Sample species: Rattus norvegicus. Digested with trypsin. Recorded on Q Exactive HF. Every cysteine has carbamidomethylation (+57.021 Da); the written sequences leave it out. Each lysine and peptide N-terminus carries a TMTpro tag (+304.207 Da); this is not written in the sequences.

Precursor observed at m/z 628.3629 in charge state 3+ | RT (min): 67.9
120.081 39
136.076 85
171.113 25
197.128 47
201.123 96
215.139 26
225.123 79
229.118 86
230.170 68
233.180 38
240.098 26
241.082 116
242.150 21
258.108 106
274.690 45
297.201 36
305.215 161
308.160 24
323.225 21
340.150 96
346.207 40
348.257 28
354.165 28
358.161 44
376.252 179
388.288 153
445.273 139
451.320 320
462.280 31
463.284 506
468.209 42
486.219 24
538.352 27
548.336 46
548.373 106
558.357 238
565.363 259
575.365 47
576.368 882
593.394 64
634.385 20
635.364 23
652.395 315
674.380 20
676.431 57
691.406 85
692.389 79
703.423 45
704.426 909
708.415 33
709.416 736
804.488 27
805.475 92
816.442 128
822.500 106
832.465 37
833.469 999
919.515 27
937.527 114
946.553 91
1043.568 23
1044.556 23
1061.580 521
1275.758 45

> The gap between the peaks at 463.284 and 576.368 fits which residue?
Observed difference: 113.084. Matching residue: leucine or isoleucine (L/I). Residue mass: 113.084.

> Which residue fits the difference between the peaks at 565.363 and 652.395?
Here the gap is 87.032, a match for serine (S) with its residue mass of 87.032.

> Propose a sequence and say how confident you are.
{"ASLQELDLGSNK": "99%"}

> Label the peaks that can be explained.
451.320 -> y1 | 565.363 -> y2 | 652.395 -> y3 | 709.416 -> y4 | 822.500 -> y5 | 937.527 -> y6 | 376.252 -> b1 | 463.284 -> b2 | 576.368 -> b3 | 704.426 -> b4 | 833.469 -> b5 | 946.553 -> b6 | 1061.580 -> b7 | 548.336 -> y2-NH3 | 634.385 -> y3-H2O | 635.364 -> y3-NH3 | 691.406 -> y4-H2O | 692.389 -> y4-NH3 | 346.207 -> y4-H2O²⁺ | 804.488 -> y5-H2O | 805.475 -> y5-NH3 | 919.515 -> y6-H2O | 445.273 -> b2-H2O | 558.357 -> b3-H2O | 816.442 -> b5-NH3 | 1043.568 -> b7-H2O | 1044.556 -> b7-NH3 | 348.257 -> a1 | 548.373 -> a3 | 676.431 -> a4 | 171.113 -> int. LG | 201.123 -> int. SL | 229.118 -> int. LD | 240.098 -> int. QE-H2O | 242.150 -> int. LQ | 258.108 -> int. QE | 340.150 -> int. ELD-H2O | 358.161 -> int. ELD | 486.219 -> int. QELD | 305.215 -> cleaved tag

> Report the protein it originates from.
Ribonuclease inhibitor (Rnh1, P29315), residues 222 to 233.